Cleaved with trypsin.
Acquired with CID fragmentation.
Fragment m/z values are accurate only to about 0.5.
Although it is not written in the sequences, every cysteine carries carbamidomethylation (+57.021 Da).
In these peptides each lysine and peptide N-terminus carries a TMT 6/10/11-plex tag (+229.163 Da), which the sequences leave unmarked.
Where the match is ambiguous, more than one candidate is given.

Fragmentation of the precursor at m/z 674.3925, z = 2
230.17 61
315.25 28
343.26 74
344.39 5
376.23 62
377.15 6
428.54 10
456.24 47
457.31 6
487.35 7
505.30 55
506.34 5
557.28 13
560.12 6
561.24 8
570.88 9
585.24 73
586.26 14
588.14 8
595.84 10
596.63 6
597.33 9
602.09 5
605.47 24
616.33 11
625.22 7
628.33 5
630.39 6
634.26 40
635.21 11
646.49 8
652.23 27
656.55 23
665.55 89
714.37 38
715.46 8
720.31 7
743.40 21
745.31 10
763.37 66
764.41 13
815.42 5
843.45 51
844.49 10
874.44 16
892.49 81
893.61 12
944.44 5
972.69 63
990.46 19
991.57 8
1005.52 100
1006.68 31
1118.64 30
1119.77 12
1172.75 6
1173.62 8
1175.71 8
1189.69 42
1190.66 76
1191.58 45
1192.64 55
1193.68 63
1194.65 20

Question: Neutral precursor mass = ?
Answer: The neutral mass is 1346.770 Da, from (m/z − 1.00728) × 2.

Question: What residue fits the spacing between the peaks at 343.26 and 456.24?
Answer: The spacing of 112.98 matches leucine or isoleucine (L/I), whose residue mass is 113.08.

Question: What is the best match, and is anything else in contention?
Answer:
- LLEEEEK, probability 0.99

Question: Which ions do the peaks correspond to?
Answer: 376.23 is y1 +K | 505.30 is y2 +E | 634.26 is y3 +E | 763.37 is y4 +E | 892.49 is y5 +E | 1005.52 is y6 +L | 343.26 is b1 +L | 456.24 is b2 +L | 585.24 is b3 +E | 714.37 is b4 +E | 843.45 is b5 +E | 487.35 is y2-H2O | 616.33 is y3-H2O | 745.31 is y4-H2O | 874.44 is y5-H2O | 315.25 is a1 | 557.28 is a3 | 815.42 is a5 | 944.44 is a6 | 665.55 is prec-H2O²⁺ | 377.15 is y1+i | 457.31 is b2+i | 506.34 is y2+i | 586.26 is b3+i | 635.21 is y3+i | 715.46 is b4+i | 764.41 is y4+i | 844.49 is b5+i | 893.61 is y5+i | 1006.68 is y6+i

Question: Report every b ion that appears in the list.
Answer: b1, b2, b3, b4 and b5.